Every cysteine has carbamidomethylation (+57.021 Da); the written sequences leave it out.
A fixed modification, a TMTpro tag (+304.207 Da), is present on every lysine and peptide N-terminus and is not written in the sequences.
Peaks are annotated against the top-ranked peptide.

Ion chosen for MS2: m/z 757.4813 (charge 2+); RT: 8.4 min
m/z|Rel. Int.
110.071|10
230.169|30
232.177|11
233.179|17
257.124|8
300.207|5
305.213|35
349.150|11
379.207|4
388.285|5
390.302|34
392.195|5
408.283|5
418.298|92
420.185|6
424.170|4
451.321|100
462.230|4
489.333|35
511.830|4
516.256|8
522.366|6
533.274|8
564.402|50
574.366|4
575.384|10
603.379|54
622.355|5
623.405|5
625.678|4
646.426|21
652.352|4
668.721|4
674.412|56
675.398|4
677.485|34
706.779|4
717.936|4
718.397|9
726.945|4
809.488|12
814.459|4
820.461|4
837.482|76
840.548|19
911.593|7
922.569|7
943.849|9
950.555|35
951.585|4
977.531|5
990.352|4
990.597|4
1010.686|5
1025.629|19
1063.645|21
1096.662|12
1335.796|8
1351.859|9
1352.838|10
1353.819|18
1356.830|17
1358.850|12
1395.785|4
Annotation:
257.124,int. ANA
305.213,intact tag
349.150,int. NAY
390.302,a1
418.298,b1
420.185,int. ANAY
451.321,y1
462.230,int. NAYI
489.333,b2
564.402,y2
575.384,a3
603.379,b3
674.412,b4
677.485,y3
809.488,a5
820.461,b5-17
837.482,b5
840.548,y4
911.593,y5
922.569,a6
950.555,b6
1025.629,y6
1063.645,b7
1096.662,y7
Sequence: IANAYIIK (confident)
Modified residues: only the fixed ones; Precursor error: -2.9 ppm; Matched intensity: 71%; Cleavages seen: 7 of 7; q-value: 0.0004; From protein: Regulator of microtubule dynamics protein 1 (RMDN1, Q96DB5); Protein's organism: Homo sapiens; Precursor neutral mass: 1512.948 Da

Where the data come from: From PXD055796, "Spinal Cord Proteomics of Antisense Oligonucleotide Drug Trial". The biological material was derived from Homo sapiens. Sample conditions: run type: fraction series; material: spinal cord tissue; extract: high-pH reversed-phase peptide fraction; fraction: 28. The digest was prepared with trypsin. These are HCD spectra acquired on Orbitrap Astral.